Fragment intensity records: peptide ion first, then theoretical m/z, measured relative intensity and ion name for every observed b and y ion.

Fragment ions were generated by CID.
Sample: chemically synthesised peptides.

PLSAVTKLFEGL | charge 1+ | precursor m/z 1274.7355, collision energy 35
369.213,1 = b4
468.282,5 = b5
569.329,6 = b6
697.424,15 = b7
706.413,7 = y6
807.461,13 = y7
810.508,38 = b8
906.529,3 = y8
957.577,45 = b9
977.567,3 = y9
1064.599,5 = y10
1086.619,100 = b10
1143.641,29 = b11

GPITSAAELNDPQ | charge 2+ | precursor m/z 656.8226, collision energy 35
244.129,42 = y2
268.166,5 = b3
359.156,32 = y3
369.213,13 = b4
456.245,6 = b5
473.199,29 = y4
527.282,53 = b6
586.283,100 = y5
598.320,55 = b7
715.326,55 = y6
727.362,94 = b8
786.363,24 = y7
840.446,44 = b9
857.400,11 = y8
944.432,21 = y9
954.489,47 = b10
1045.480,19 = y10
1069.516,50 = b11
1166.569,13 = b12

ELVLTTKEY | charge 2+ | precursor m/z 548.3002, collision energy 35
182.081,20 = y1
243.134,23 = b2
311.124,14 = y2
342.202,23 = b3
377.703,4 = y6^2+
427.237,12 = y7^2+
439.219,23 = y3
455.286,14 = b4
457.763,10 = b8^2+
483.779,1 = y8^2+
540.266,58 = y4
556.334,3 = b5
641.314,100 = y5
657.382,5 = b6
754.398,72 = y6
785.477,15 = b7
853.467,29 = y7
914.519,30 = b8

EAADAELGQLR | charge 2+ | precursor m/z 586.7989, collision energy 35
175.119,4 = y1
201.087,4 = b2
272.124,3 = b3
288.203,22 = y2
387.151,6 = b4
393.727,2 = y7^2+
416.262,14 = y3
451.241,3 = y8^2+
458.188,7 = b5
473.283,100 = y4
486.759,8 = y9^2+
700.315,19 = b7
715.410,39 = y6
757.336,4 = b8
786.447,19 = y7
885.395,6 = b9
901.474,12 = y8
972.511,9 = y9
998.479,4 = b10

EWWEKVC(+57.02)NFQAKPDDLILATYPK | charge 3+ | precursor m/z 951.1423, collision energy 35
316.129,6 = b2
407.229,5 = y3
502.208,6 = b3
508.277,4 = y4
509.726,3 = b7^2+
566.748,2 = b8^2+
574.814,1 = y10^2+
579.314,6 = y5
623.340,9 = y11^2+
631.251,9 = b4
640.282,3 = b9^2+
687.387,17 = y12^2+
692.398,9 = y6
704.311,3 = b10^2+
722.906,7 = y13^2+
739.830,4 = b11^2+
759.346,7 = b5
786.935,8 = y14^2+
805.482,6 = y7
852.404,4 = b13^2+
858.414,16 = b6
860.469,14 = y15^2+
909.917,17 = b14^2+
917.491,15 = y16^2+
918.566,20 = y8
967.431,7 = b15^2+
997.506,39 = y17^2+
1018.445,6 = b7
1023.973,2 = b16^2+
1033.593,13 = y9
1047.040,50 = y18^2+
1080.515,11 = b17^2+
1111.088,42 = y19^2+
1132.488,8 = b8
1137.057,4 = b18^2+
1148.620,8 = y10
1172.575,5 = b19^2+
1175.609,28 = y20^2+
1223.099,7 = b20^2+
1245.672,100 = y11
1268.649,26 = y21^2+
1279.556,4 = b9
1304.631,10 = b21^2+
1361.688,2 = y22^2+
1373.767,8 = y12
1407.615,4 = b10
1444.805,8 = y13
1478.652,7 = b11
1572.863,2 = y14

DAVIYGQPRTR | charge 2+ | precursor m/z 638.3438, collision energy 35
187.071,2 = b2
276.167,1 = y2
286.140,9 = b3
357.704,1 = y6^2+
399.224,3 = b4
439.236,4 = y7^2+
495.778,8 = y8^2+
529.320,7 = y4
545.312,5 = y9^2+
562.287,2 = b5
580.830,100 = y10^2+
714.401,6 = y6
877.464,7 = y7
990.548,3 = y8
1000.521,2 = b9
1101.569,3 = b10

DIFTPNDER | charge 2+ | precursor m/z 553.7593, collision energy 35
229.118,31 = b2
304.162,8 = y2
315.646,5 = y5^2+
366.170,2 = y6^2+
376.187,29 = b3
439.704,74 = y7^2+
477.234,56 = b4
496.246,2 = y8^2+
533.231,1 = y4
630.284,93 = y5
731.332,70 = y6
803.357,5 = b7
878.400,100 = y7

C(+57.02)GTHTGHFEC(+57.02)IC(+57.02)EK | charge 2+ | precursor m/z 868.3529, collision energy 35
276.155,5 = y2
319.107,5 = b3
376.151,2 = b7^2+
436.186,41 = y3
456.166,16 = b4
493.210,1 = y7^2+
514.206,6 = b9^2+
549.270,18 = y4
557.214,18 = b5
561.739,5 = y8^2+
590.250,5 = y9^2+
594.221,10 = b10^2+
614.235,12 = b6
650.763,11 = b11^2+
709.301,100 = y5
730.779,19 = b12^2+
751.294,43 = b7
759.827,46 = y12^2+
788.338,22 = y13^2+
795.300,81 = b13^2+
838.343,68 = y6
898.362,20 = b8
985.412,58 = y7
1027.405,42 = b9
1122.471,35 = y8
1179.492,89 = y9
1187.436,21 = b10
1280.540,50 = y10
1300.520,45 = b11
1417.599,7 = y11
1460.550,12 = b12
1589.593,4 = b13

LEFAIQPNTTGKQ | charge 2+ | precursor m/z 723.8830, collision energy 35
243.134,6 = b2
275.171,2 = y2
332.193,8 = y3
390.202,9 = b3
433.241,10 = y4
461.239,22 = b4
493.767,2 = y9^2+
529.285,5 = y10^2+
534.288,8 = y5
574.324,30 = b5
602.820,39 = y11^2+
648.331,2 = y6
650.848,5 = b12^2+
667.341,2 = y12^2+
702.382,43 = b6
745.384,100 = y7
799.435,1 = b7
873.442,42 = y8
913.478,5 = b8
986.527,24 = y9
1014.525,6 = b9
1057.564,13 = y10
1115.573,7 = b10
1172.595,2 = b11
1204.632,9 = y11
1300.690,11 = b12

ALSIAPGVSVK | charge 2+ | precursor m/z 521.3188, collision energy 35
185.128,17 = b2
272.160,9 = b3
333.213,11 = y3
385.245,11 = b4
429.258,23 = y9^2+
456.282,32 = b5
586.356,70 = y6
657.393,66 = y7
709.424,9 = b8
770.477,17 = y8
857.509,100 = y9

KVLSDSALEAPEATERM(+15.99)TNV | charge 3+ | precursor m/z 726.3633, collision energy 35
232.129,4 = y2
315.676,1 = b6^2+
333.177,4 = y3
341.255,3 = b3
383.182,1 = y6^2+
407.737,2 = b8^2+
428.287,1 = b4
433.705,1 = y7^2+
469.224,2 = y8^2+
472.258,13 = b9^2+
480.212,5 = y4
507.777,20 = b10^2+
533.745,2 = y9^2+
543.314,4 = b5
556.303,5 = b11^2+
582.272,58 = y10^2+
617.790,13 = y11^2+
620.825,8 = b12^2+
630.346,3 = b6
636.313,16 = y5
656.343,32 = b13^2+
682.312,29 = y12^2+
701.383,8 = b7
706.867,24 = b14^2+
738.854,1 = y13^2+
765.356,9 = y6
771.388,18 = b15^2+
774.372,3 = y14^2+
814.467,9 = b8
817.888,2 = y15^2+
849.439,47 = b16^2+
866.404,16 = y7
875.402,3 = y16^2+
918.918,1 = y17^2+
922.957,64 = b17^2+
937.441,8 = y8
943.509,22 = b9
973.480,100 = b18^2+
975.460,11 = y18^2+
1014.547,61 = b10
1024.994,6 = y19^2+
1030.502,76 = b19^2+
1066.483,2 = y9
1163.536,13 = y10
1234.573,2 = y11
1240.642,3 = b12
1311.679,1 = b13

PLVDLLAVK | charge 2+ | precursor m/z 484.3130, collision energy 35
147.113,4 = y1
211.144,28 = b2
246.181,5 = y2
272.197,2 = y5^2+
310.213,9 = b3
317.218,6 = y3
329.710,3 = y6^2+
425.239,11 = b4
430.302,8 = y4
435.787,5 = y8^2+
538.324,8 = b5
543.386,11 = y5
651.408,7 = b6
658.413,23 = y6
722.445,12 = b7
757.482,100 = y7
821.513,8 = b8
870.566,18 = y8

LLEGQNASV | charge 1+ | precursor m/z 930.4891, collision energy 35
356.218,3 = b3
390.198,2 = y4
413.239,2 = b4
518.257,3 = y5
541.298,24 = b5
575.278,16 = y6
655.341,24 = b6
704.321,39 = y7
726.378,100 = b7
813.410,53 = b8
817.405,2 = y8

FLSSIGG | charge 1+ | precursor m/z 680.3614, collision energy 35
246.145,1 = y3
261.160,7 = b2
333.177,3 = y4
348.192,5 = b3
420.209,12 = y5
435.224,14 = b4
548.308,100 = b5
605.329,21 = b6